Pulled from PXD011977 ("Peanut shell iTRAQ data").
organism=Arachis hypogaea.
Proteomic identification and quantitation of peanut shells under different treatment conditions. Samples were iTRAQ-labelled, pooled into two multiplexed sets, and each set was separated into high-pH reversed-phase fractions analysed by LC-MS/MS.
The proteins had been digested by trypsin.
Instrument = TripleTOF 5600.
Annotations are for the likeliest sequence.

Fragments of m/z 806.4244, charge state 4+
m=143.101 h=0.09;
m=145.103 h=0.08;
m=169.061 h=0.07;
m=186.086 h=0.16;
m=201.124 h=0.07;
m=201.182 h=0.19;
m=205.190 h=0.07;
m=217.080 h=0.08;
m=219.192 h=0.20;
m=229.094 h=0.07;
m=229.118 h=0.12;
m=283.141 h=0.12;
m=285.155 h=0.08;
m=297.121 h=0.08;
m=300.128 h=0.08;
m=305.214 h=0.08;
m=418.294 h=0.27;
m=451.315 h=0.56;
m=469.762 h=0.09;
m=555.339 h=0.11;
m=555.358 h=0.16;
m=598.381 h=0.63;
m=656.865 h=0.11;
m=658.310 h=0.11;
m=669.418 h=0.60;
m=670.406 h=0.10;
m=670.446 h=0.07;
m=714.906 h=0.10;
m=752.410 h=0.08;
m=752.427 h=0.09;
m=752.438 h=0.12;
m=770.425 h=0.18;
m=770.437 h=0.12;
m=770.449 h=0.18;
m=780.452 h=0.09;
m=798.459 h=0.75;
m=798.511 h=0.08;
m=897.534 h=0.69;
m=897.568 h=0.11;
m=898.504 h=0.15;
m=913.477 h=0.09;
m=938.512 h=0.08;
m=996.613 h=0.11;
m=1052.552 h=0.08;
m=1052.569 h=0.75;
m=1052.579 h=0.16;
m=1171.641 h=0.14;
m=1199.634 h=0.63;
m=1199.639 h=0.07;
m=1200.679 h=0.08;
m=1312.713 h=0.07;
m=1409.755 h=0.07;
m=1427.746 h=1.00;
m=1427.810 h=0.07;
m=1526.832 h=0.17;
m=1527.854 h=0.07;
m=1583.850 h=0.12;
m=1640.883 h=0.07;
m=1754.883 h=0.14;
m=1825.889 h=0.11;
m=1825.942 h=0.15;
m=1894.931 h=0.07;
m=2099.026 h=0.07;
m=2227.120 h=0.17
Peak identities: 451.315 is y1 | 598.381 is y2 | 669.418 is y3 | 798.459 is y4 | 897.534 is y5 | 996.613 is y6 | 418.294 is b1 | 555.358 is b2 | 770.449 is b5 | 469.762 is b7 2+ | 1052.579 is b8 | 1199.639 is b9 | 1312.713 is b10 | 656.865 is b10 2+ | 1427.746 is b11 | 1526.832 is b12 | 1583.850 is b13 | 1640.883 is b14 | 1754.883 is b15 | 1825.942 is b16 | 913.477 is b16 2+ | 2099.026 is b19 | 2227.120 is b20 | 780.452 is y4-H2O | 752.438 is b5-H2O | 1409.755 is b11-H2O | 1894.931 is b17-H2O | 1171.641 is a9 | 186.086 is int(AN) | 201.124 is int(LD-CO) | 217.080 is int(SE) | 229.118 is int(LD) | 283.141 is int(PAN) | 285.155 is int(GQV) | 300.128 is int(GGNA)
Suggested sequence: (itraq8)-LHGGTPANFLDVGGNASEGQVVEAFK(itraq8), 99%
Modified residues: an iTRAQ 8-plex tag on the N-terminus and an iTRAQ 8-plex tag on K26
Chemical formula: C129[13C]14H224N38[15N]2O44
Precursor mass error: -7.6 ppm
Intensity explained: 65%
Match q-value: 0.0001
Measured neutral mass: 3221.668 Da
Order taken from the database: G3-T5, P6-A7, S17-G19